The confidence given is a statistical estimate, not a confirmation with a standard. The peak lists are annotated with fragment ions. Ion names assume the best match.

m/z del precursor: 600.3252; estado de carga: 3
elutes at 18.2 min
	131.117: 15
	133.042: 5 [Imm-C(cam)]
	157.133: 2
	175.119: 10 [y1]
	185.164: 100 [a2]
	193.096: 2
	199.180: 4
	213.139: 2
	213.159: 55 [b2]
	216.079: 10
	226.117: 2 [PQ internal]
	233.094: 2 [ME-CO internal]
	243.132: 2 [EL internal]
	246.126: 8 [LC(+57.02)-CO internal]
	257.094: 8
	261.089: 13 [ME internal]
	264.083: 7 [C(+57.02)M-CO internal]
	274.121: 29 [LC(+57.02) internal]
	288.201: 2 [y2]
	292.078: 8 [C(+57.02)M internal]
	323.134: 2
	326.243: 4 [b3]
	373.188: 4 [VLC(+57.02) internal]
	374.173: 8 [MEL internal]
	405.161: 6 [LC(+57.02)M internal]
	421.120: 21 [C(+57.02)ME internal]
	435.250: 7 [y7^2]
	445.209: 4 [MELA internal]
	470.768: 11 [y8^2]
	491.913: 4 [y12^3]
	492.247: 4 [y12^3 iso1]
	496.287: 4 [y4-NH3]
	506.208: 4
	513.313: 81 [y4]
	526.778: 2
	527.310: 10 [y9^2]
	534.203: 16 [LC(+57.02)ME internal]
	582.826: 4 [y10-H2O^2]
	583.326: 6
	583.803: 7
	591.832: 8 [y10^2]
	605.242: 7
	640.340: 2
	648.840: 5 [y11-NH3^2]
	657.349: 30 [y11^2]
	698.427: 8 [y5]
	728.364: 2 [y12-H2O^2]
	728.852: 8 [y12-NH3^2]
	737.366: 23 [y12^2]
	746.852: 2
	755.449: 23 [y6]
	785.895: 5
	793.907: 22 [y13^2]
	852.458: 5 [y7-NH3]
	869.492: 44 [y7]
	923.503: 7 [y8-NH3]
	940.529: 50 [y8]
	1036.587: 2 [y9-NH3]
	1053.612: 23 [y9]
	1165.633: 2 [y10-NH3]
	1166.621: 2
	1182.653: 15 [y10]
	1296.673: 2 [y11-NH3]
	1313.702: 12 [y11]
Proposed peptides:
* LVLC(+57.02)MELANGK(+57.02)PQIR, fairly confident, 90%
Chemical formula: C77H135N23O22S2 | Calculated monoisotopic mass: 1797.9593 Da | Matched intensity: 90% | Cleavages seen: 12 of 14 | Protein: ADAMTS-like protein 2 (Adamtsl2, Q7TSK7) | Organism: Mus musculus | Precursor neutral mass: 1797.954 Da | Order not shown by the fragments: L1-V2, P12-Q13

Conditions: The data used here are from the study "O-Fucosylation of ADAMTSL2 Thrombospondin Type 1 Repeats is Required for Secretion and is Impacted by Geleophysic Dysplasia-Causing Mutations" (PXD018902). This one is from Mus musculus. Sample details: strain: HEK293T (expression host); material: purified recombinant ADAMTSL2-Myc-6xHis protein. Digestion was done with trypsin. Instrument = Q Exactive; fragmentation = HCD.